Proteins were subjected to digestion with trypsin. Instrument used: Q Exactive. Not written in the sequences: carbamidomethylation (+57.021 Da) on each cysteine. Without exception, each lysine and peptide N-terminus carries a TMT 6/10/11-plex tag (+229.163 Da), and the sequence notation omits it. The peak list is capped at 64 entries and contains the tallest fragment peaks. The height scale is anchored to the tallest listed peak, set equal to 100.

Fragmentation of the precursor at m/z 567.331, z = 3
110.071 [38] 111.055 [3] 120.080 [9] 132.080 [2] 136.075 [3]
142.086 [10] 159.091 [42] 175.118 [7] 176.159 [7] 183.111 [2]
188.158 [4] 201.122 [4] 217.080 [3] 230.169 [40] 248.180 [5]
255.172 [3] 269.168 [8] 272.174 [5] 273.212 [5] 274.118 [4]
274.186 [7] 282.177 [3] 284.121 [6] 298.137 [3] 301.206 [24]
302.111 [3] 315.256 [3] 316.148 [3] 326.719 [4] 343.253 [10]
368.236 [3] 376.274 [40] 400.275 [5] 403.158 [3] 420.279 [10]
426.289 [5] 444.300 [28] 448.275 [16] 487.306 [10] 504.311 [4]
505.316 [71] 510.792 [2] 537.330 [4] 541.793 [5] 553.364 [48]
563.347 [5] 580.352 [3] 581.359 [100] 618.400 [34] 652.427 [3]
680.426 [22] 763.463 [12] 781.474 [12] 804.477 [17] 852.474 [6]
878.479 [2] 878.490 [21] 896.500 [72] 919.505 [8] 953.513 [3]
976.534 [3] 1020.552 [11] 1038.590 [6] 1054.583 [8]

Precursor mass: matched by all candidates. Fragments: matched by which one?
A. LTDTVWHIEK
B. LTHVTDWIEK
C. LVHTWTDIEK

The answer is B. For the b and y ions, the match counts are 6 for A, 13 for B and 8 for C.

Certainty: 99%
Labelled peaks:
b3 581.359
b6 896.500
y2 505.316
a3 553.364
imm. W 159.091
y1 376.274
intact tag 230.169
imm. H 110.071
y3 618.400
b2 444.300
b4 680.426
b6-H2O 878.490
y4 804.477
b5-H2O 763.463
b5 781.474
y6 1020.552
y2-H2O 487.306
b1 343.253
y5 919.505
b2-H2O 426.289
b3-H2O 563.347
b7++ 541.793
internal-DW-CO 274.118
internal-VT 201.122
internal-TDW 403.158
b3-H2O++ 282.177
a4 652.427
internal-TD 217.080
internal-DW 302.111
internal-VTD-H2O 298.137
a1 315.256
internal-VTD 316.148
internal-VT-H2O 183.111